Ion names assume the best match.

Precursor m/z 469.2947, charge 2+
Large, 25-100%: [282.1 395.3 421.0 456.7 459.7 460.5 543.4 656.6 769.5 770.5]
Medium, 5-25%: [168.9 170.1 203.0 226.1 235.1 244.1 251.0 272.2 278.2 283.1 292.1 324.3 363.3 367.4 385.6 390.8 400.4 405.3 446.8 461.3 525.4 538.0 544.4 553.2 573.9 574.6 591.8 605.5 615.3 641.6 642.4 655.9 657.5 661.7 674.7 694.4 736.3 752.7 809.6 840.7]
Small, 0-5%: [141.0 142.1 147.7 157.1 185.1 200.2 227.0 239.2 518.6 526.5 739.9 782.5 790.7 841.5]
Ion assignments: [(244.1, "y2"), (400.4, "y3"), (543.4, "y4"), (272.2, "y4^2+"), (656.6, "y5"), (769.5, "y6"), (421.0, "y7^2+"), (282.1, "b3"), (395.3, "b4"), (694.4, "b6"), (226.1, "y2-H2O"), (525.4, "y4-H2O"), (141.0, "a2"), (460.5, "precursor-H2O^2+"), (544.4, "y4 M+1"), (657.5, "y5 M+1"), (770.5, "y6 M+1")]
Suggested sequence: PALLE[Methyl]RPK
Confidence in the match: 0.90
Molecular formula: C43H76N12O11; Calculated mass: 936.5757 Da; Mass error: -0.9 ppm; Bonds covered: 6 of 7; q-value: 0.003; Source protein: G protein pathway suppressor 2 (GPS2, Q13227); Precursor neutral mass: 936.575 Da

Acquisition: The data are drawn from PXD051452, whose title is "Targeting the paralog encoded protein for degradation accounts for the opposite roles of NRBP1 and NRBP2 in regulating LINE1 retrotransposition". Sample species: Homo sapiens. Sample conditions: strain: MCF-7; material: cells; extract: immunoprecipitate, in-gel trypsin digest. Proteolytic enzyme: trypsin. MS2 resolution: low (0.5 m/z tolerance).